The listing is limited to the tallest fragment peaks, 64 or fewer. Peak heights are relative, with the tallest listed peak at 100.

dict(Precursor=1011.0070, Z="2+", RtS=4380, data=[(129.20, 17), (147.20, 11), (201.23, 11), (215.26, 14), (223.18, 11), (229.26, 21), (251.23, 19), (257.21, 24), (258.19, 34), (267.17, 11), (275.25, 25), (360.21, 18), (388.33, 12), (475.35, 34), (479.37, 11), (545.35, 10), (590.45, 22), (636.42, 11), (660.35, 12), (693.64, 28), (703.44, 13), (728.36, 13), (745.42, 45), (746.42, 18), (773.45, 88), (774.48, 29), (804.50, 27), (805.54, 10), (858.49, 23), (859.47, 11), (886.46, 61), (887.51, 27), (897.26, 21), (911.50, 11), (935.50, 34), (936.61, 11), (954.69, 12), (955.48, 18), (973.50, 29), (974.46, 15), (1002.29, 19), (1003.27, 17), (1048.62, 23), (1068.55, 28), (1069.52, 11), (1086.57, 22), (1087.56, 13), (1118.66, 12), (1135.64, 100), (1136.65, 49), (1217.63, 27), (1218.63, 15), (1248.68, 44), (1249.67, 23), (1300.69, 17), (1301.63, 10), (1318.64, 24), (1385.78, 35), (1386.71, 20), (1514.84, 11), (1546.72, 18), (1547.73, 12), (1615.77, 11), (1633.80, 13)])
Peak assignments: 147.20 [y1 +K]; 275.25 [y2 +Q]; 388.33 [y3 +L]; 475.35 [y4 +S]; 590.45 [y5 +D]; 703.44 [y6 +L]; 804.50 [y7 +T]; 935.50 [y8 +M]; 1048.62 [y9 +L]; 1135.64 [y10 +S]; 1248.68 [y11 +I]; 1385.78 [y12 +H]; 693.64 [y12++]; 1514.84 [y13 +E]; 897.26 [y15++ +MF]; 954.69 [y16++ +D]; 229.26 [b2 +LD]; 360.21 [b3 +M]; 636.42 [b5 +FE]; 773.45 [b6 +H]; 886.46 [b7 +I]; 973.50 [b8 +S]; 1086.57 [b9 +L]; 1217.63 [b10 +M]; 1318.64 [b11 +T]; 1546.72 [b13 +LD]; 1633.80 [b14 +S]; 257.21 [y2-H2O]; 258.19 [y2-NH3]; 1118.66 [y10-NH3]; 955.48 [b8-H2O]; 1068.55 [b9-H2O]; 1300.69 [b11-H2O]; 1615.77 [b14-H2O]; 201.23 [a2]; 479.37 [a4]; 745.42 [a6]; 858.49 [a7]; 1002.29 [parent-H2O++]; 774.48 [b6 iso1]; 805.54 [y7 iso1]; 887.51 [b7 iso1]; 936.61 [y8 iso1]; 974.46 [b8 iso1]; 1069.52 [b9-H2O iso1]; 1087.56 [b9 iso1]; 1136.65 [y10 iso1]; 1218.63 [b10 iso1]; 1249.67 [y11 iso1]; 1301.63 [b11-H2O iso1]; 1386.71 [y12 iso1]; 1547.73 [b13 iso1]
Match: LDMFEHISLMTLDSLQK [99%]
Mods: none
Molecular formula: C89H145N21O28S2
Matched intensity: 89%
Backbone bonds with an ion: 16 of 16
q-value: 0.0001
Residues whose order the peaks leave open: none

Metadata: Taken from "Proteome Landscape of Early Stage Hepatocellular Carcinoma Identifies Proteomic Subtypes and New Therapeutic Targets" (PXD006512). Sample from Homo sapiens. Digestion of the proteins employed trypsin. Instrument: Orbitrap Fusion, HCD. Expect fragment mass errors of up to 0.5 m/z.